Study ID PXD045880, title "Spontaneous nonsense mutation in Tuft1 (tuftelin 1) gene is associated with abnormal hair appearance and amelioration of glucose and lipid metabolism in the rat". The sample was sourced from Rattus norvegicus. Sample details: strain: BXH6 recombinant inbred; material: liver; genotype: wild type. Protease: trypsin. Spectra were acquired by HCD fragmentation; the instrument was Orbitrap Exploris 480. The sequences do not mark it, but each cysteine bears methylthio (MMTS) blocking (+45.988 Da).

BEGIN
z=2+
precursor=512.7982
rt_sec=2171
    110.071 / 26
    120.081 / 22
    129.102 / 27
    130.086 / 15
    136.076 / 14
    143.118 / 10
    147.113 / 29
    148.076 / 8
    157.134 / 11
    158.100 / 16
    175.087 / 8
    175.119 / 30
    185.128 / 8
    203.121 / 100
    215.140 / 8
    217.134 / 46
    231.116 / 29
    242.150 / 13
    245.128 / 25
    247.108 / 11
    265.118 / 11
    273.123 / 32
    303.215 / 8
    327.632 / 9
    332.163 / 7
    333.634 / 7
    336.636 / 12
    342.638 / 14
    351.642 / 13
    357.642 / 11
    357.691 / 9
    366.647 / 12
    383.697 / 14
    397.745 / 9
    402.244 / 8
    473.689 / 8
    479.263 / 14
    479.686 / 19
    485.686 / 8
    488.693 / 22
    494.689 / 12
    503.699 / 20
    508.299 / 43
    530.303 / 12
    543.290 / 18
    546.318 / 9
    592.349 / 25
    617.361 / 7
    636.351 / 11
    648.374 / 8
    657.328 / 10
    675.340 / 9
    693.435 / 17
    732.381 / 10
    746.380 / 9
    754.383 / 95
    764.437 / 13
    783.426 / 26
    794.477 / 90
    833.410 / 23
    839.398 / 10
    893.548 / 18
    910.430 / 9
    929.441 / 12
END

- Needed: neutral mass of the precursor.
  Neutral mass = 2 × (m/z − 1.00728) = 1023.582 Da.

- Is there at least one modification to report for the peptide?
  No, none to report.

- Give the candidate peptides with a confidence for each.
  {"MVTTFKGIK": 0.95}

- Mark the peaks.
  120.081 [imm(F)], 129.102 [y1-H2O], 130.086 [y1-NH3], 147.113 [y1], 203.121 [a2], 231.116 [b2], 332.163 [b3], 397.745 [y7++], 693.435 [y6], 794.477 [y7], 893.548 [y8]

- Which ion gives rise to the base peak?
  Ion a2 is the peak at m/z 203.121: the first 2 residues (MV), charge 1+, minus CO.

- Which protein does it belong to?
  Fatty acid-binding protein, liver (Fabp1, P02692), residues 91 to 99.

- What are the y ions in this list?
  y1, y6, y7 and y8.